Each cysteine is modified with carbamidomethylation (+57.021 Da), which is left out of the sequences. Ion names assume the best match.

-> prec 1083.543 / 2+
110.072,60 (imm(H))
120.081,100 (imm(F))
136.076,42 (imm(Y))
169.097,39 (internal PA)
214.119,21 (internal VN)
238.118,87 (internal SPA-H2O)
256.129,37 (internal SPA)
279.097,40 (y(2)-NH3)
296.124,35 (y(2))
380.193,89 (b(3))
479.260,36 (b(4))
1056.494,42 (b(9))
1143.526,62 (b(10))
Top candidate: IEHVFSDLDSPASFILVNY
P(correct): 0.90
Chemical formula: C101H148N22O31; Theoretical neutral mass: 2165.0681 Da; Backbone bonds with an ion: 5 of 18; Precursor neutral mass: 2165.071 Da; Residues the ladder does not order: I1-H3, F5-D9, P11-V17, N18-Y19

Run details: Species: Rattus norvegicus. Sample details: method: nanoLC-MS/MS, data-dependent acquisition, label-free. Proteins were cut into peptides with trypsin.